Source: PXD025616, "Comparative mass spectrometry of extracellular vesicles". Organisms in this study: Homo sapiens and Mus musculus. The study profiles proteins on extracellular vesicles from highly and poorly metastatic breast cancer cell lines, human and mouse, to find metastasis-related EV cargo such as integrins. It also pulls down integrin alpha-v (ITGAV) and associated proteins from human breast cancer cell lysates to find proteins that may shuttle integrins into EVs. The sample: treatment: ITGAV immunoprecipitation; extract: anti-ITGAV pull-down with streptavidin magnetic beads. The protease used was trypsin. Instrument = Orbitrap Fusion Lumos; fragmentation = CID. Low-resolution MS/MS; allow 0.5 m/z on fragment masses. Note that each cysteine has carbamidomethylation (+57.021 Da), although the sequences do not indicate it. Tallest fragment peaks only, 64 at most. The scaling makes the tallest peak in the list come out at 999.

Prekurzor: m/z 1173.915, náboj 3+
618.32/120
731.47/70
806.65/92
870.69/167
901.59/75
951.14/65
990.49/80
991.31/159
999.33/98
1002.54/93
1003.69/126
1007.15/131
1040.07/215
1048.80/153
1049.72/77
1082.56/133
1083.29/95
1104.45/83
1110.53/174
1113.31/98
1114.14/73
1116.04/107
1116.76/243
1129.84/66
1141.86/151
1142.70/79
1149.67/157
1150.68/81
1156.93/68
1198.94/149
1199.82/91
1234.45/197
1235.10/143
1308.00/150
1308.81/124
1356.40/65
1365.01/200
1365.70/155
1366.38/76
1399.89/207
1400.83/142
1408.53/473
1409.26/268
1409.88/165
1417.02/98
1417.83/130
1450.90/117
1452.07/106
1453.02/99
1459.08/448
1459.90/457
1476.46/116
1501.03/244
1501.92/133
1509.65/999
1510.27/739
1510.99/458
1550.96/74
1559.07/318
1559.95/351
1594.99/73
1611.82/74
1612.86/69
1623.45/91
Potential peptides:
1. STTGAVTTGNYANWVQEKPDHLFTGLIGGTNNR: 99%
Mods: none
Chemical formula: C153H235N45O51
Calculated mass: 3518.7179 Da
Backbone bonds with an ion: 16 of 32
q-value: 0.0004
Fragment ions:
618.32/120 y6 or b7
731.47/70 y7
806.65/92 y15(2+)
870.69/167 y16(2+)
901.59/75 y9
951.14/65 none
990.49/80 none
991.31/159 none
999.33/98 y18(2+)
1002.54/93 y10
1003.69/126 b19(2+)
1007.15/131 none
1040.07/215 none
1048.80/153 y19(2+)
1049.72/77 none
1082.56/133 none
1083.29/95 none
1104.45/83 none
1110.53/174 none
1113.31/98 none
1114.14/73 none
1116.04/107 b32(3+)
1116.76/243 none
1129.84/66 b21(2+)
1141.86/151 y20(2+)
1142.70/79 none
1149.67/157 y11
1150.68/81 y11 13C
1156.93/68 none
1198.94/149 y21(2+)
1199.82/91 none
1234.45/197 y22(2+)
1235.10/143 none
1308.00/150 none
1308.81/124 none
1356.40/65 none
1365.01/200 none
1365.70/155 none
1366.38/76 none
1399.89/207 y13
1400.83/142 y13 13C
1408.53/473 none
1409.26/268 none
1409.88/165 none
1417.02/98 none
1417.83/130 none
1450.90/117 none
1452.07/106 none
1453.02/99 none
1459.08/448 none
1459.90/457 none
1476.46/116 none
1501.03/244 none
1501.92/133 none
1509.65/999 none
1510.27/739 none
1510.99/458 none
1550.96/74 none
1559.07/318 b30(2+)
1559.95/351 none
1594.99/73 none
1611.82/74 y15
1612.86/69 y15 13C
1623.45/91 none